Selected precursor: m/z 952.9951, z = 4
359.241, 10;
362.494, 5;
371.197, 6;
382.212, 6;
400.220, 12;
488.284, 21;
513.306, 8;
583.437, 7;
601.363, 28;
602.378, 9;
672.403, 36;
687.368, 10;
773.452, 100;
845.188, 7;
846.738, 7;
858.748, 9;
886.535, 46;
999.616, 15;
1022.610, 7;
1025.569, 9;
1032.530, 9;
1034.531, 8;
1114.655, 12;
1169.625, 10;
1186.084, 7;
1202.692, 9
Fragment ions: 359.241 = y3; 382.212 = b4-H2O; 400.220 = b4; 488.284 = y4; 513.306 = b5; 601.363 = y5; 672.403 = y6; 773.452 = y7; 886.535 = y8; 999.616 = y9; 1032.530 = b9; 1114.655 = y10
Assignment: AISQIQEYVDYYGGSGVQHIALNTSDIITAIEALR
Reliability: 90%
Next best: none found
Chemical formula: C169H266N44O56
Bonds covered: 11 of 34
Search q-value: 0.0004
Precursor neutral mass: 3807.951 Da

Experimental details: Protease used: trypsin. The data were collected using HCD fragmentation.